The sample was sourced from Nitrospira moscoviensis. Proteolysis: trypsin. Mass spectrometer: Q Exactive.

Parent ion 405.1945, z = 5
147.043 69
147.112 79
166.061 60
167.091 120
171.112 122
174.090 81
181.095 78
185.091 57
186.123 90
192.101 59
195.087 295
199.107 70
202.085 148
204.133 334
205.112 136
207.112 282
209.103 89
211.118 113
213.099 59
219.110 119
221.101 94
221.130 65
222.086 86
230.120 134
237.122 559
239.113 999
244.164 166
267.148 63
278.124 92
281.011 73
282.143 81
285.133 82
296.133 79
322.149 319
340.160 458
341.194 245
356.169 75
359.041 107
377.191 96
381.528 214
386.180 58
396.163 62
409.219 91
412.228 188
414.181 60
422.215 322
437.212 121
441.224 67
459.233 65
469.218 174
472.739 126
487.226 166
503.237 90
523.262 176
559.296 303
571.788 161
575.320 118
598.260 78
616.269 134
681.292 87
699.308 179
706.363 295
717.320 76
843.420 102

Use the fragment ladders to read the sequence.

The precursor at m/z 405.1945, charge 5+, has a neutral mass of 2020.936 Da.

From a start of water plus a proton (19.018), the y ions read from the C-terminal end:
y1 147.112: +128.094 = K
y2 204.133: +57.021 = G
y3 341.194: +137.061 = H
y4 412.228: +71.034 = A
y5 559.296: +147.068 = F
y6 706.363: +147.067 = F
y7 843.420: +137.057 = H
Step from the final y ion to the whole peptide (MH+): 1178.52 = a gap (residues unknown)

b ions in order from the N-terminus, measured from a proton (1.007):
b2 239.113: +238.106 = a gap that could be H + T
b3 340.160: +101.047 = T
b4 487.226: +147.066 = F
b5 616.269: +129.043 = E
b6 717.320: +101.051 = T

Between the cleavages of b 717.320 and y 843.420, by the precursor mass: 462.21 = a gap (residues unknown)

Putting the steps together: <238.106>TFET<462.21>HFFAHGK. This is not a full sequence.

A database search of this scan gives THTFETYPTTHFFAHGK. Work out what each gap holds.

- TH: calculated 238.107, observed 238.106
- YPTT: calculated 462.211, observed 462.21
The whole peptide comes to 2020.943 Da, against 2020.936 measured.

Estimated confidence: almost certain
Ions assigned: 147.112 -> y1; 204.133 -> y2; 341.194 -> y3; 412.228 -> y4; 559.296 -> y5; 706.363 -> y6; 843.420 -> y7; 422.215 -> y7 2+; 472.739 -> y8 2+; 523.262 -> y9 2+; 571.788 -> y10 2+; 381.528 -> y10 3+; 239.113 -> b2; 340.160 -> b3; 487.226 -> b4; 616.269 -> b5; 717.320 -> b6; 186.123 -> y2-H2O; 221.101 -> b2-H2O; 322.149 -> b3-H2O; 469.218 -> b4-H2O; 598.260 -> b5-H2O; 699.308 -> b6-H2O; 211.118 -> a2; 459.233 -> a4; 167.091 -> int. HG-CO; 171.112 -> int. PT-CO; 181.095 -> int. PT-H2O; 195.087 -> int. HG; 199.107 -> int. PT; 209.103 -> int. AH; 219.110 -> int. FA; 285.133 -> int. HF; 356.169 -> int. FAH; 386.180 -> int. HTF; 437.212 -> int. PTTH; 503.237 -> int. HFFA